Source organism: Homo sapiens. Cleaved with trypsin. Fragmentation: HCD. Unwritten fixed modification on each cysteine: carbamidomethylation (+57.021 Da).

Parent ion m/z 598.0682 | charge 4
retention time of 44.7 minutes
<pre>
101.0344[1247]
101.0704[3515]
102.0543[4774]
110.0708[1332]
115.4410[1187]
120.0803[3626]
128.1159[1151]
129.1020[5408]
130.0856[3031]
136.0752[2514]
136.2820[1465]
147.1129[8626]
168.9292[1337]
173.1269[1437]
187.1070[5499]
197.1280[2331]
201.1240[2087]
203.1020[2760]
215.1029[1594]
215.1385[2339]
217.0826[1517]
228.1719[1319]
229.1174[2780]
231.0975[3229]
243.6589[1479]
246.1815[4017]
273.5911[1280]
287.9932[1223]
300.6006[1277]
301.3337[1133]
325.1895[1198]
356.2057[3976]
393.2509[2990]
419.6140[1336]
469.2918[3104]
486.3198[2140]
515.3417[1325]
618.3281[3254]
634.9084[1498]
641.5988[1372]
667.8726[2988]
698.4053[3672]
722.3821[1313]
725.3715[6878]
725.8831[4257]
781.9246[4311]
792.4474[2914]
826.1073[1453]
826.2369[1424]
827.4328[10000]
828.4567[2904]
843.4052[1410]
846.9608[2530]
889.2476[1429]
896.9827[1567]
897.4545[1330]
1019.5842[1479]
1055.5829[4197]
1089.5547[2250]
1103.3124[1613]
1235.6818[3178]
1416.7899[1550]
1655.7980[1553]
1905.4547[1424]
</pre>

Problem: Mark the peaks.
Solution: 147.11 [y(1)] | 246.18 [y(2)] | 393.25 [y(3)] | 197.13 [y(3)++] | 792.45 [y(6)] | 618.33 [y(10)++] | 725.37 [y(12)++] | 781.92 [y(13)++] | 356.21 [b(3)] | 469.29 [b(4)] | 698.41 [b(6)] | 827.43 [b(7)] | 129.10 [y(1)-H2O] | 130.09 [y(1)-NH3] | 228.17 [y(2)-H2O] | 101.07 [immonium Q] | 102.05 [immonium E] | 120.08 [immonium F]

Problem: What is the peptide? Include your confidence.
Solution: AQRLQTELDVSEQVQRDFVK (0.99)

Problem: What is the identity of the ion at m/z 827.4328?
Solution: Peak at m/z 827.4328, assigned b(7): the first 7 residues (AQRLQTE), charge 1+.

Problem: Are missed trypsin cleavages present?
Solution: 2, namely after R3 and R16.

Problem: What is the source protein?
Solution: Rab GTPase-binding effector protein 1 (RABEP1, Q15276), residues 804 to 823.

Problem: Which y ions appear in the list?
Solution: y1, y2, y3, y6, y10, y12 and y13.